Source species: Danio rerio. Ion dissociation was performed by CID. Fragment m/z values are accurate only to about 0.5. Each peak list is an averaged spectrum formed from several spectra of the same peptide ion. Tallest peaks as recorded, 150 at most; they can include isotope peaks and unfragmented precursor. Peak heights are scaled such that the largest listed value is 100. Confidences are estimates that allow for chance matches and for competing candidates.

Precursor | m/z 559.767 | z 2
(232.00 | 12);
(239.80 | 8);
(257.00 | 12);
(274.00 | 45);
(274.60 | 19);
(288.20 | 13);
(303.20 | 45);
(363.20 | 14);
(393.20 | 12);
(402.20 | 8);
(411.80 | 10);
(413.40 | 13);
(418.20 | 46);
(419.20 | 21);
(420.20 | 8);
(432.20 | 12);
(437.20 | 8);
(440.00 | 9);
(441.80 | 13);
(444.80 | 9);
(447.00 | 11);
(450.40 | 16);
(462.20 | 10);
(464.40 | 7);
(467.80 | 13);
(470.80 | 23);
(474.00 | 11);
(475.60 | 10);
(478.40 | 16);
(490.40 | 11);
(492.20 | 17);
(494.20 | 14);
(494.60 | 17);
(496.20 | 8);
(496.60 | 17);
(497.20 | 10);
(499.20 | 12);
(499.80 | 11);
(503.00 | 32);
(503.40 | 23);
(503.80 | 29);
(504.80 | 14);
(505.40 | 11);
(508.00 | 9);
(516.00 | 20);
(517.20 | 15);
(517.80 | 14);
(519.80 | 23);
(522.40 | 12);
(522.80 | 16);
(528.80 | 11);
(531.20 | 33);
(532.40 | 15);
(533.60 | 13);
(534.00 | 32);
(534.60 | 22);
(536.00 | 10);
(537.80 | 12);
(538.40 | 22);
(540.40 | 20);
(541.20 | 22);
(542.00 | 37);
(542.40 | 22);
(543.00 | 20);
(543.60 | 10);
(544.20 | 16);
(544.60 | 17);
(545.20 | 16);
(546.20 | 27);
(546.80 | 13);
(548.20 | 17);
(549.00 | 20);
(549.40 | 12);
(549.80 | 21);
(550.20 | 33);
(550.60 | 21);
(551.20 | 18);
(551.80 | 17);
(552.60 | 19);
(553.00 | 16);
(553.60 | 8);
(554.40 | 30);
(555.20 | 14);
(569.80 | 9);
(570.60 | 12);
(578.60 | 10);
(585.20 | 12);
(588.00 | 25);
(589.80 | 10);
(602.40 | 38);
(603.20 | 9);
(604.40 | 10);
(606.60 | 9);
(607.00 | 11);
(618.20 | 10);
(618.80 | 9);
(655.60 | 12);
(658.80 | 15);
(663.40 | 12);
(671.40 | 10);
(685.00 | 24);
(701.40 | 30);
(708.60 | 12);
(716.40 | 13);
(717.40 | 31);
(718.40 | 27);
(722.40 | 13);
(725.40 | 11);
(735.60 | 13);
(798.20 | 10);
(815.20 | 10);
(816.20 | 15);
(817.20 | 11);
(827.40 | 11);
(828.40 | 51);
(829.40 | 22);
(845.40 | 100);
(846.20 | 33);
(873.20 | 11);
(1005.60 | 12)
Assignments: 232.00 y2, 274.00 b2, 303.20 y3, 402.20 b3, 418.20 y4, 499.20 b4-H2O, 531.20 y5, 602.40 y6, 701.40 b6, 717.40 y7, 845.40 y8
Best match: IC[Carbamidomethyl]QDALDAGR (confident, 99%)
Bonds covered: 7 of 9
Stretches of unproven order: I1-C2, G9-R10